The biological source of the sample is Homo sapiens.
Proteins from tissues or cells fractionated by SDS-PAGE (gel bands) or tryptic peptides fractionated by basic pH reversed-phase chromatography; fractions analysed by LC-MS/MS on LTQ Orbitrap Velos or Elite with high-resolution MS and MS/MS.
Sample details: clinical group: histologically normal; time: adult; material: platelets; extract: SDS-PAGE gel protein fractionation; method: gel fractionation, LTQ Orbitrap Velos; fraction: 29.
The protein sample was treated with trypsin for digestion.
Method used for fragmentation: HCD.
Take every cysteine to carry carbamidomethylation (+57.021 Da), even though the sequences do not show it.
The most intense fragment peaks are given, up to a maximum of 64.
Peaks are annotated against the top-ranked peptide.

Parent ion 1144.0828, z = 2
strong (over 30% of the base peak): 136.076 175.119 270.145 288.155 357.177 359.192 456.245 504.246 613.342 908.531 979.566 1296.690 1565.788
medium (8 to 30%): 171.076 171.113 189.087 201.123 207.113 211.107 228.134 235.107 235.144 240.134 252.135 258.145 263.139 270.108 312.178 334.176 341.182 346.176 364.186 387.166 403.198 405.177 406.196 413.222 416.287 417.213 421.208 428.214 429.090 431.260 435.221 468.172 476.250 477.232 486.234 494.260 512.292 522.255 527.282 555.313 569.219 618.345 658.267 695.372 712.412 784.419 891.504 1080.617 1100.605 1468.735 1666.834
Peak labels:
m/z 908.531: y8
m/z 359.192: b4
m/z 270.145: b3-H2O
m/z 1565.788: y15
m/z 288.155: b3
m/z 175.119: y1
m/z 504.246: b5-H2O
m/z 979.566: y9
m/z 1296.690: y12
m/z 136.076: imm Y
m/z 613.342: y5
m/z 1080.617: y10
m/z 235.107: int AY
m/z 270.108: int PGD
m/z 334.176: int VAY
m/z 341.182: b4-H2O
m/z 201.123: int VT
m/z 413.222: y3
m/z 364.186: int YVT
m/z 258.145: int SVA
m/z 522.255: b5
m/z 189.087: b2
m/z 207.113: int AY-CO
m/z 312.178: y2
m/z 263.139: int YV
m/z 1666.834: y16
m/z 494.260: a5
m/z 435.221: int AYVT
m/z 512.292: y4
m/z 712.412: y6
m/z 421.208: int SVAY
m/z 235.144: int YV-CO
m/z 891.504: y8-NH3
m/z 240.134: int SVA-H2O
m/z 171.076: b2-H2O
m/z 171.113: int VA
m/z 346.176: int YVT-H2O
m/z 1468.735: y14
Putative peptide: TSVAYVTPGDSETAPVVTVTHR - 0.99
PTMs: none
Elemental formula: C99H159N27O35
Monoisotopic mass: 2286.1492 Da
Order not fixed by the main ion series: T1-S2, G9-D10, S11-E12, P15-V16